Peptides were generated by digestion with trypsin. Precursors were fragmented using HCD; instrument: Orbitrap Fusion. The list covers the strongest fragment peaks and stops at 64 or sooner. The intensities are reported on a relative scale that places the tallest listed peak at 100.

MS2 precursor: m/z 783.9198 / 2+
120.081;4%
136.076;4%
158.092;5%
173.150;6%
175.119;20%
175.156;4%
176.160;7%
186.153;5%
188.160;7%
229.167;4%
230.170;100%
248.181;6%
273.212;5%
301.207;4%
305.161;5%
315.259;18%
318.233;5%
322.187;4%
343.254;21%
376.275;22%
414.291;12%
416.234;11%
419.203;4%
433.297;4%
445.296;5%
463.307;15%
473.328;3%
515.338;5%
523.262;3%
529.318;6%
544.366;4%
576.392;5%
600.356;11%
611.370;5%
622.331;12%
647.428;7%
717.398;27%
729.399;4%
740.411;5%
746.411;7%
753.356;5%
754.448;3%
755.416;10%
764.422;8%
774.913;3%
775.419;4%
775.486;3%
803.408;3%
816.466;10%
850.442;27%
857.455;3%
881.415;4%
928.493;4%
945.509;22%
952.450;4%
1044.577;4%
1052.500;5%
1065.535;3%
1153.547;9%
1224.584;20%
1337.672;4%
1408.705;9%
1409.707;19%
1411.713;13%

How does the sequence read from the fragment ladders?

The uncharged mass of the precursor at m/z 783.9198 (2+) is 1565.825 Da.

The y ladder begins at 19.018 (water plus a proton) and is read from the C-terminus:
y1 175.119: +156.101 = R
y2 322.187: +147.068 = F
y4 523.262: +201.075 = a gap consistent with N + S
y5 622.331: +99.069 = V
y7 850.442: +228.111 = a gap consistent with D + L/I, or E + V, or M + P
y9 1052.500: +202.058 = a gap consistent with A + M, or C + V, or D + S
y10 1153.547: +101.047 = T
y11 1224.584: +71.037 = A
Subtract the last y ion from the whole peptide (MH+): 342.25 = L/I with the terminal +229.16

b series | from N-terminus | start H+ (1.007):
b1 343.254: +342.247 = L/I with the terminal +229.16
b2 414.291: +71.037 = A
b3 515.338: +101.047 = T
b5 717.398: +202.060 = a gap consistent with A + M, or C + V, or D + S
b6 816.466: +99.068 = V
b7 945.509: +129.043 = E
b8 1044.577: +99.068 = V

These steps get as far as [+229.1629]-LAT[gap 202.060]VEV[gap 201.075]FR, leaving the gaps open. Each L may be isoleucine.

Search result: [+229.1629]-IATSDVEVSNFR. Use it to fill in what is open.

202.060 = SD (calculated 202.059)
201.075 = SN (calculated 201.075)
Its calculated mass is 1565.825 Da, and the precursor gives 1565.825.

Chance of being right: 0.99
Peak annotations: 120.081 [immonium F], 158.092 [y1-NH3], 175.119 [y1], 230.170 [intact tag], 305.161 [y2-NH3], 315.259 [a1], 322.187 [y2], 343.254 [b1], 414.291 [b2], 419.203 [y3-NH3], 515.338 [b3], 523.262 [y4], 622.331 [y5], 717.398 [b5], 774.913 [p-H2O(2+)], 775.419 [p-H2O(2+) 13C], 816.466 [b6], 850.442 [y7], 945.509 [b7], 1044.577 [b8], 1052.500 [y9], 1153.547 [y10], 1224.584 [y11]